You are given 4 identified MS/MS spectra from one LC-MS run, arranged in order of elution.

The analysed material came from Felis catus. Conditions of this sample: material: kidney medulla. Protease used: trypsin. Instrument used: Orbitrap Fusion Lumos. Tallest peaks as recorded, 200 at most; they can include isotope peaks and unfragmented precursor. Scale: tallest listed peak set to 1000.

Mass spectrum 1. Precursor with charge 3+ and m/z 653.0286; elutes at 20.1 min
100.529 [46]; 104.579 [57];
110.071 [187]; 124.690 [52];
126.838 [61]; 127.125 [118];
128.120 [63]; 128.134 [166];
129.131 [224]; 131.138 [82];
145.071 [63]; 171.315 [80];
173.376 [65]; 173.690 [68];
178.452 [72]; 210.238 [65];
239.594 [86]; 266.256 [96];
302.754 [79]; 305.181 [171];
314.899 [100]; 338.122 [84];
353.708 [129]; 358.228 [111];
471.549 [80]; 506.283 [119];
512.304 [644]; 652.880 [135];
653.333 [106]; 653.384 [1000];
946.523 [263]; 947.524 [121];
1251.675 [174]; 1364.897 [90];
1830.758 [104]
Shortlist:
  (+229.16)-GAPGPPPAHGAALQPHPR - 0.90
Bond coverage: 5 of 17; From protein: LIM zinc-binding domain-containing protein (TRIP6, A0ABI7W8S2); Taxon: Felis catus
Labelled peaks:
| m/z | ion |
|---|---|
| 110.07 | immonium H |
| 127.13 | tag reporter |
| 128.13 | tag reporter |
| 129.13 | tag reporter |
| 131.14 | tag reporter |
| 358.23 | b2 |
| 506.28 | y4 |
| 512.30 | b4 |
| 946.52 | y9 |
| 947.52 | y9 iso1 |
| 1251.68 | y12 |

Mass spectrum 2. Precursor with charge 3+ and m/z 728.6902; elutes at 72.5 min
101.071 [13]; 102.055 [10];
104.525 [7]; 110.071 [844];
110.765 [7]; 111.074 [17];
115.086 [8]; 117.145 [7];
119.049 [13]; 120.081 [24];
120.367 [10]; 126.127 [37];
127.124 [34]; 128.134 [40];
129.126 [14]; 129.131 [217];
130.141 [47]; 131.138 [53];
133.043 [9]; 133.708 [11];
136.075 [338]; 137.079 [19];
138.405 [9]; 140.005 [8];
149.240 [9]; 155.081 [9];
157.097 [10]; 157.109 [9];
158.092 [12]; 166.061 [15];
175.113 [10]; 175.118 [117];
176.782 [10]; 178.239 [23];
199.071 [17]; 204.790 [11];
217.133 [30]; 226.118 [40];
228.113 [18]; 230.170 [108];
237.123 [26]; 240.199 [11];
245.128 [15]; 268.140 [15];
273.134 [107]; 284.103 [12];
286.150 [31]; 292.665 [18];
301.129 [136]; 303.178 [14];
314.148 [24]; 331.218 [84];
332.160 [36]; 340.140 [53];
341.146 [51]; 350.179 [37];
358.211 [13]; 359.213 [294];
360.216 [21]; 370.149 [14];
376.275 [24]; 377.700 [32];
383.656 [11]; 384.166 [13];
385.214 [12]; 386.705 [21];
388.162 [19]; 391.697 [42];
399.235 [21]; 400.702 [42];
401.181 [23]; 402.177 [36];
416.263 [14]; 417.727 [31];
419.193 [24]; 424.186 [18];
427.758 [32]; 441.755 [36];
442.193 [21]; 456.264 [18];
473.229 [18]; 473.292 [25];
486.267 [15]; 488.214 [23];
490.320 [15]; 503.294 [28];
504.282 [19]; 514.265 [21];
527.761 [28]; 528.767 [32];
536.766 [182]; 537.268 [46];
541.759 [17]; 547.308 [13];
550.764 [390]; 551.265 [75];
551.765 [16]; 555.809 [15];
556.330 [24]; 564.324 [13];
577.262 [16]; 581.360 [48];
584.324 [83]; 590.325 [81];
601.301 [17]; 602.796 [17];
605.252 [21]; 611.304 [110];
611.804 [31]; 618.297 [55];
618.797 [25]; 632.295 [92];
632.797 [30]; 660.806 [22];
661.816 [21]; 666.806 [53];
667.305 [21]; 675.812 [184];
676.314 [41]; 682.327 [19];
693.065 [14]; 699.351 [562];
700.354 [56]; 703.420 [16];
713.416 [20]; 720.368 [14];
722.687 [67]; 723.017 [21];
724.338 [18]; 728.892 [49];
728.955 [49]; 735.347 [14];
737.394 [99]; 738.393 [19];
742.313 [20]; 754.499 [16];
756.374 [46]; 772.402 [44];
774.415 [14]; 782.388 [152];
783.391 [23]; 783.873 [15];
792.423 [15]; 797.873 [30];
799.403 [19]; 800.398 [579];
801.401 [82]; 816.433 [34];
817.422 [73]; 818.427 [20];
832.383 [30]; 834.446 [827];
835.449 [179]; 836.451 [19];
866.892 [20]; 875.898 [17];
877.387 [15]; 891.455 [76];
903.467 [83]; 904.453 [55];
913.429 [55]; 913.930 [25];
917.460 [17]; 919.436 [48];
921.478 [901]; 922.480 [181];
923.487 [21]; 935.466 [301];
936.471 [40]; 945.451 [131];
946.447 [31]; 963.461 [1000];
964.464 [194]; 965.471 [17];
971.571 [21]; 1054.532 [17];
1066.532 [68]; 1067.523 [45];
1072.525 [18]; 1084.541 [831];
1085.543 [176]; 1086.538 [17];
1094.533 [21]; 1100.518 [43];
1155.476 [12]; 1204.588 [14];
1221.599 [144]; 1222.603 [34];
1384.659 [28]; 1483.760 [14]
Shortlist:
  (+229.16)-EPQDTYHYSPFSSLQR - 0.99
Bond coverage: 15 of 15; From protein: Clusterin (CLU, A0ABI7ZKA1); Taxon: Felis catus
Labelled peaks:
| m/z | ion |
|---|---|
| 101.07 | immonium Q |
| 102.06 | immonium E |
| 110.07 | immonium H |
| 111.07 | immonium H iso1 |
| 120.08 | immonium F |
| 126.13 | tag reporter |
| 127.12 | tag reporter |
| 128.13 | tag reporter |
| 129.13 | tag reporter |
| 129.13 | tag reporter |
| 130.14 | tag reporter |
| 131.14 | tag reporter |
| 136.08 | immonium Y |
| 137.08 | immonium Y iso1 |
| 157.11 | y1-H2O |
| 158.09 | y1-NH3 |
| 175.12 | y1 |
| 217.13 | int(PF-CO) |
| 226.12 | int(PQ) |
| 230.17 | intact tag |
| 245.13 | int(PF) |
| 273.13 | int(YH-CO) |
| 286.15 | y2-NH3 |
| 301.13 | int(YH) |
| 303.18 | y2 |
| 314.15 | int(SPF-H2O) |
| 331.22 | a1 |
| 332.16 | int(SPF) |
| 341.15 | int(PQD) |
| 359.21 | b1 |
| 360.22 | b1 iso1 |
| 370.15 | int(HYS-H2O) |
| 384.17 | int(TYH-H2O) |
| 388.16 | int(HYS) |
| 399.24 | y3-NH3 |
| 402.18 | int(TYH) |
| 416.26 | y3 |
| 417.73 | y7++ |
| 419.19 | int(SPFS) |
| 442.19 | int(PQDT) |
| 456.26 | b2 |
| 486.27 | y4-NH3 |
| 503.29 | y4 |
| 541.76 | b7-H2O++ |
| 550.76 | b7++ |
| 551.27 | b7++ iso1 |
| 551.77 | b7++ iso2 |
| 556.33 | a3 |
| 584.32 | b3 |
| 590.33 | y5 |
| 602.80 | y10-NH3++ |
| 605.25 | int(PQDTY) |
| 611.30 | y10++ |
| 611.80 | y10++ iso1 |
| 632.30 | b8++ |
| 632.80 | b8++ iso1 |
| 666.81 | b9-H2O++ |
| 667.31 | b9-H2O++ iso1 |
| 675.81 | b9++ |
| 676.31 | b9++ iso1 |
| 682.33 | b4-NH3 |
| 699.35 | b4 |
| 700.35 | b4 iso1 |
| 720.37 | y6-NH3 |
| 722.69 | p-H2O+++ |
| 723.02 | p-H2O+++ iso1 |
| 724.34 | b10++ |
| 737.39 | y6 |
| 738.39 | y6 iso1 |
| 742.31 | int(PQDTYH) |
| 772.40 | a5 |
| 782.39 | b5-H2O |
| 783.39 | b5-H2O iso1 |
| 797.87 | b11++ |
| 800.40 | b5 |
| 801.40 | b5 iso1 |
| 816.43 | y7-H2O |
| 817.42 | y7-NH3 |
| 818.43 | y7-NH3 iso1 |
| 832.38 | b12-H2O++ |
| 834.45 | y7 |
| 835.45 | y7 iso1 |
| 836.45 | y7 iso2 |
| 875.90 | b13-H2O++ |
| 903.47 | y8-H2O |
| 904.45 | y8-NH3 |
| 913.43 | y15++ |
| 913.93 | y15++ iso1 |
| 921.48 | y8 |
| 922.48 | y8 iso1 |
| 923.49 | y8 iso2 |
| 935.47 | a6 |
| 936.47 | a6 iso1 |
| 945.45 | b6-H2O |
| 946.45 | b6-H2O iso1 |
| 963.46 | b6 |
| 964.46 | b6 iso1 |
| 965.47 | b6 iso2 |
| 1066.53 | y9-H2O |
| 1072.53 | a7 |
| 1084.54 | y9 |
| 1085.54 | y9 iso1 |
| 1086.54 | y9 iso2 |
| 1100.52 | b7 |
| 1221.60 | y10 |
| 1222.60 | y10 iso1 |
| 1384.66 | y11 |

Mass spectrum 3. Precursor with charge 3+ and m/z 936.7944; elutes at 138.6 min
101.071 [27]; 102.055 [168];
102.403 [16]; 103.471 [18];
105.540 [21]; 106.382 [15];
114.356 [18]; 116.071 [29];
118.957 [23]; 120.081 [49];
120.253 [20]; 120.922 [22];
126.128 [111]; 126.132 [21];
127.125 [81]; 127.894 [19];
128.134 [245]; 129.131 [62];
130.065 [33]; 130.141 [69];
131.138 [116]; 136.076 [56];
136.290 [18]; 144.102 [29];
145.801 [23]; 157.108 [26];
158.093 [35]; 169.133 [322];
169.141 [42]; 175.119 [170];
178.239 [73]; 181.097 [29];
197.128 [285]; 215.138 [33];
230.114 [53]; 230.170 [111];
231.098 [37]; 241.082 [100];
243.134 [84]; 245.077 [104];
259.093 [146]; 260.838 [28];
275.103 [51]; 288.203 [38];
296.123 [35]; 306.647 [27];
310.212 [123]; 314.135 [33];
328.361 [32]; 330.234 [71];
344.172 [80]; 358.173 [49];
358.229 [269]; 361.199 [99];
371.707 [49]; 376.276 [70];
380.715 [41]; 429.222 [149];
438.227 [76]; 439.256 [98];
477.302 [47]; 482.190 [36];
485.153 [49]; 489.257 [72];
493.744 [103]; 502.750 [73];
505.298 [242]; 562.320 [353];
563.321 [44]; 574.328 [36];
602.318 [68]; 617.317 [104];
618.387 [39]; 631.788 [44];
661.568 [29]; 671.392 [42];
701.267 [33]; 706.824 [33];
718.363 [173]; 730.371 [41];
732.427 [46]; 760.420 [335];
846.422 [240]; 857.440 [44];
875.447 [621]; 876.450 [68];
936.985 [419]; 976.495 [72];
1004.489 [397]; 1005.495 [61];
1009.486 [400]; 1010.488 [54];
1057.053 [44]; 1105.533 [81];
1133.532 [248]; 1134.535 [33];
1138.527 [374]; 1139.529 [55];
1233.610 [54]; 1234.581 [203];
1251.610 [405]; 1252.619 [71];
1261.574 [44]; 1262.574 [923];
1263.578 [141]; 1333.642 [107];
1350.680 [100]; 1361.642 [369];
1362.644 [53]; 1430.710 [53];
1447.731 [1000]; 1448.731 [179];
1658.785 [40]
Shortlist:
  (+229.16)-QFGPTDEEEVPVLEYQTQQWR - 0.99
Bond coverage: 19 of 20; From protein: Acyl-coenzyme A oxidase (ACOX3, A0ABI7Z2U2); Taxon: Felis catus
Labelled peaks:
| m/z | ion |
|---|---|
| 101.07 | immonium Q |
| 102.06 | immonium E |
| 120.08 | immonium F |
| 126.13 | tag reporter |
| 126.13 | tag reporter |
| 127.13 | tag reporter |
| 128.13 | tag reporter |
| 129.13 | tag reporter |
| 130.14 | tag reporter |
| 131.14 | tag reporter |
| 136.08 | immonium Y |
| 157.11 | y1-H2O |
| 158.09 | y1-NH3 |
| 169.13 | int(VP-CO) |
| 175.12 | y1 |
| 197.13 | int(VP) |
| 215.14 | int(LE-CO) |
| 230.11 | int(QT) |
| 230.17 | intact tag |
| 231.10 | int(EE-CO) |
| 241.08 | int(EE-H2O) |
| 243.13 | int(LE) |
| 245.08 | int(DE) |
| 259.09 | int(EE) |
| 296.12 | int(PTD-H2O) |
| 310.21 | int(PVL) |
| 314.14 | int(PTD) |
| 330.23 | a1 |
| 344.17 | y2-NH3 |
| 358.17 | int(QTQ) |
| 358.23 | b1 |
| 361.20 | y2 |
| 439.26 | int(PVLE) |
| 477.30 | a2 |
| 489.26 | y3 |
| 505.30 | b2 |
| 562.32 | b3 |
| 563.32 | b3 iso1 |
| 602.32 | int(PVLEY) |
| 617.32 | y4 |
| 701.27 | int(PTDEEE) |
| 718.36 | y5 |
| 732.43 | a5 |
| 760.42 | b5 |
| 846.42 | y6 |
| 857.44 | b6-H2O |
| 875.45 | b6 |
| 876.45 | b6 iso1 |
| 976.50 | a7 |
| 1004.49 | b7 |
| 1005.50 | b7 iso1 |
| 1009.49 | y7 |
| 1010.49 | y7 iso1 |
| 1105.53 | a8 |
| 1133.53 | b8 |
| 1134.54 | b8 iso1 |
| 1138.53 | y8 |
| 1139.53 | y8 iso1 |
| 1233.61 | y9-H2O |
| 1234.58 | y9-NH3 |
| 1251.61 | y9 |
| 1252.62 | y9 iso1 |
| 1262.57 | b9 |
| 1263.58 | b9 iso1 |
| 1333.64 | y10-NH3 |
| 1350.68 | y10 |
| 1361.64 | b10 |
| 1362.64 | b10 iso1 |
| 1430.71 | y11-NH3 |
| 1447.73 | y11 |
| 1448.73 | y11 iso1 |

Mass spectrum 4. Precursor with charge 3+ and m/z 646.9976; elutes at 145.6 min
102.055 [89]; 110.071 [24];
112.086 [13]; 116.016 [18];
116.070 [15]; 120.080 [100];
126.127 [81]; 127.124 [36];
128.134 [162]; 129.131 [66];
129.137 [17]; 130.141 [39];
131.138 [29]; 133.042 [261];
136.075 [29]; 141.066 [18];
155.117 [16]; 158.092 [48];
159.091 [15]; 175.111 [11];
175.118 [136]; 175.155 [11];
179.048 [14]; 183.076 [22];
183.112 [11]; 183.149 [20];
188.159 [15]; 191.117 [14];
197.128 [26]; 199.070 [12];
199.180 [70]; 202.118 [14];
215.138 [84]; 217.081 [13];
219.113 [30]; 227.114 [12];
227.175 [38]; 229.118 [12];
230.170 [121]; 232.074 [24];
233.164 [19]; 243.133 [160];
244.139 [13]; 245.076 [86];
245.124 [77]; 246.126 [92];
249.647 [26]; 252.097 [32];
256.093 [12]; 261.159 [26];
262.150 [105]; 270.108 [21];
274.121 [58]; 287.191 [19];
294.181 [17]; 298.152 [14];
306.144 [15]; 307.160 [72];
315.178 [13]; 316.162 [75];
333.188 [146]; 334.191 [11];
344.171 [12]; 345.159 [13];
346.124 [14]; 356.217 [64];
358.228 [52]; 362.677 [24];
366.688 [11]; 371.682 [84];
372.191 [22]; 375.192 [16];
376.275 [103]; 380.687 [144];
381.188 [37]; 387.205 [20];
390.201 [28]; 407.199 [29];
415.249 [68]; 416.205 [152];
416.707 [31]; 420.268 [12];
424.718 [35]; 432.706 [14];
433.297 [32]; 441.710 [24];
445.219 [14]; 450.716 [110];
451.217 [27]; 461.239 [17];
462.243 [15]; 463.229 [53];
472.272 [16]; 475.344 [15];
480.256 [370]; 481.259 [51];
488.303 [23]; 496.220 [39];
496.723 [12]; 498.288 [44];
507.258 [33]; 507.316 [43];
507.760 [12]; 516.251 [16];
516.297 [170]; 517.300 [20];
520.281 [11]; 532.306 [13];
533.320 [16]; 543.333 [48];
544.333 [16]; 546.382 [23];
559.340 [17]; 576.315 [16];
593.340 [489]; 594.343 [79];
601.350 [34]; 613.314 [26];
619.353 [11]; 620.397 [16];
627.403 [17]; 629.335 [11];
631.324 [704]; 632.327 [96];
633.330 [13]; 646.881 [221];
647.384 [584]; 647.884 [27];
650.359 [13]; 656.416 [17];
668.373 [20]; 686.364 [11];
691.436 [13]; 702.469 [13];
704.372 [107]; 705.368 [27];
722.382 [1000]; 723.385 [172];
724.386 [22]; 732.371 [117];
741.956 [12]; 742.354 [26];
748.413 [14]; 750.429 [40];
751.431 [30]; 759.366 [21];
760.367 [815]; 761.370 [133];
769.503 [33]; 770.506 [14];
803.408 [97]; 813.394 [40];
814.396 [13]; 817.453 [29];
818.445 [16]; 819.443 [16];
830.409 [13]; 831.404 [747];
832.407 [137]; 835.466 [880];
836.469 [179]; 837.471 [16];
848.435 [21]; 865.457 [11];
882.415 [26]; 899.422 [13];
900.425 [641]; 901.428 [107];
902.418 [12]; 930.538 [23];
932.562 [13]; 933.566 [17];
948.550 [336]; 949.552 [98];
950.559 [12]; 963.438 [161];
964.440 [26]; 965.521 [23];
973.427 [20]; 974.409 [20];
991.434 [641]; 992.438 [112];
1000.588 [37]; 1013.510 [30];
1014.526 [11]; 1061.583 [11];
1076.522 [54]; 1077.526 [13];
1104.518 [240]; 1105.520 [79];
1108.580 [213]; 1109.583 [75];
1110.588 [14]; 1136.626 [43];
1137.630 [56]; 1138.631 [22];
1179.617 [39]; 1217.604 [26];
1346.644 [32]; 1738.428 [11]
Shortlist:
  (+229.16)-GAGTDEAC(+57.02)LIEIFASR - 0.99
Bond coverage: 15 of 15; From protein: Annexin (ANXA11, A0ABI7Z3U0); Taxon: Felis catus
Labelled peaks:
| m/z | ion |
|---|---|
| 102.06 | immonium E |
| 112.09 | immonium R-NH3 |
| 120.08 | immonium F |
| 126.13 | tag reporter |
| 127.12 | tag reporter |
| 128.13 | tag reporter |
| 129.13 | tag reporter |
| 129.14 | tag reporter |
| 130.14 | tag reporter |
| 131.14 | tag reporter |
| 133.04 | immonium C(cam) |
| 158.09 | y1-NH3 |
| 175.12 | y1 |
| 191.12 | int(FA-CO) |
| 199.07 | int(TD-H2O) |
| 199.18 | int(LI-CO) |
| 215.14 | int(IE-CO) |
| 217.08 | int(TD) |
| 219.11 | int(FA) |
| 227.18 | int(LI) |
| 230.17 | intact tag |
| 232.07 | int(AC(+57.02)) |
| 233.16 | int(IF-CO) |
| 243.13 | int(IE) |
| 244.14 | y2-H2O |
| 245.08 | int(DE) |
| 245.12 | y2-NH3 |
| 246.13 | int(C(+57.02)L-CO) |
| 261.16 | int(IF) |
| 262.15 | y2 |
| 274.12 | int(C(+57.02)L) |
| 287.19 | b1 |
| 306.14 | int(FAS) |
| 315.18 | y3-H2O |
| 316.16 | y3-NH3 |
| 333.19 | y3 |
| 334.19 | y3 iso1 |
| 345.16 | int(AC(+57.02)L) |
| 346.12 | int(TDE) |
| 356.22 | int(LIE) |
| 358.23 | b2 |
| 372.19 | int(EIF-H2O) |
| 387.21 | int(C(+57.02)LI) |
| 390.20 | int(EIF) |
| 415.25 | b3 |
| 461.24 | int(EIFA) |
| 462.24 | y4-H2O |
| 463.23 | y4-NH3 |
| 480.26 | y4 |
| 481.26 | y4 iso1 |
| 488.30 | a4 |
| 498.29 | b4-H2O |
| 516.25 | int(C(+57.02)LIE) |
| 516.30 | b4 |
| 517.30 | b4 iso1 |
| 576.32 | y5-NH3 |
| 593.34 | y5 |
| 594.34 | y5 iso1 |
| 613.31 | b5-H2O |
| 631.32 | b5 |
| 632.33 | b5 iso1 |
| 633.33 | b5 iso2 |
| 704.37 | y6-H2O |
| 722.38 | y6 |
| 723.39 | y6 iso1 |
| 724.39 | y6 iso2 |
| 732.37 | a6 |
| 742.35 | b6-H2O |
| 760.37 | b6 |
| 761.37 | b6 iso1 |
| 803.41 | a7 |
| 813.39 | b7-H2O |
| 814.40 | b7-H2O iso1 |
| 817.45 | y7-H2O |
| 818.45 | y7-NH3 |
| 819.44 | y7-NH3 iso1 |
| 831.40 | b7 |
| 832.41 | b7 iso1 |
| 835.47 | y7 |
| 836.47 | y7 iso1 |
| 837.47 | y7 iso2 |
| 930.54 | y8-H2O |
| 948.55 | y8 |
| 949.55 | y8 iso1 |
| 950.56 | y8 iso2 |
| 963.44 | a8 |
| 964.44 | a8 iso1 |
| 973.43 | b8-H2O |
| 991.43 | b8 |
| 992.44 | b8 iso1 |
| 1076.52 | a9 |
| 1077.53 | a9 iso1 |
| 1104.52 | b9 |
| 1105.52 | b9 iso1 |
| 1108.58 | y9 |
| 1109.58 | y9 iso1 |
| 1110.59 | y9 iso2 |
| 1179.62 | y10 |
| 1217.60 | b10 |
| 1346.64 | b11 |